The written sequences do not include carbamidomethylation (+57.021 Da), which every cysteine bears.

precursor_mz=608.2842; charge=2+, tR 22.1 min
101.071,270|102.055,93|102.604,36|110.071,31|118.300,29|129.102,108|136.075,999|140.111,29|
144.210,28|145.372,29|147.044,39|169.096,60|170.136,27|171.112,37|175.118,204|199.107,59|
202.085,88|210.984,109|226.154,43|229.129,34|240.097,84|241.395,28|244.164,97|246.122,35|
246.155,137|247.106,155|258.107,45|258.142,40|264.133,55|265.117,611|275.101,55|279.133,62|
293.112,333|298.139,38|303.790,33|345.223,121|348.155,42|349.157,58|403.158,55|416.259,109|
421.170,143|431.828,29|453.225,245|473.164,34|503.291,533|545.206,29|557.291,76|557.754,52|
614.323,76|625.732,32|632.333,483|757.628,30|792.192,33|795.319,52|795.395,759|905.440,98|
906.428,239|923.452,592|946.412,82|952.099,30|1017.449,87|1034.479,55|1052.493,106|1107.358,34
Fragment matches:
m/z 175.118: y1
m/z 246.155: y2
m/z 345.223: y3
m/z 416.259: y4
m/z 503.291: y5
m/z 632.333: y6
m/z 795.395: y7
m/z 923.452: y8
m/z 1052.493: y9
m/z 293.112: b2
m/z 421.170: b3
m/z 229.129: y2-NH3
m/z 614.323: y6-H2O
m/z 905.440: y8-H2O
m/z 906.428: y8-NH3
m/z 453.225: y8-H2O++
m/z 1034.479: y9-H2O
m/z 275.101: b2-H2O
m/z 403.158: b3-H2O
m/z 265.117: a2
m/z 171.112: internal AV
m/z 240.097: internal EQ-H2O
m/z 258.107: internal EQ
m/z 258.142: internal SAV
m/z 101.071: imm. Q
m/z 102.055: imm. E
m/z 136.075: imm. Y
Peptide: YEQYESAVAR
Estimated confidence: very strong, 99%
Other contenders: none found
Calculated monoisotopic mass: 1214.5568 Da
Precursor mass error: -2.4 ppm
Intensity explained: 77%
Bonds covered: 9 of 9
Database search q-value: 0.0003
Observed mass: 1214.554 Da
Cleavage: one end was not made by the enzyme

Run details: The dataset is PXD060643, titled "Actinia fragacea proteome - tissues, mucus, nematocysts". The sample was obtained from Actinia fragacea. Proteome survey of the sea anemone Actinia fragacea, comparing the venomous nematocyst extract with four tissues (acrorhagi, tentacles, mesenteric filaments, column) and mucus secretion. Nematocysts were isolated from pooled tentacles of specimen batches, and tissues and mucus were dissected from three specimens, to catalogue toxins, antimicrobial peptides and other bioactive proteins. Experimental condition: extract: SDT buffer protein extract, trypsin digest. The peptides result from digestion with trypsin. Measured on Q Exactive HF (HCD).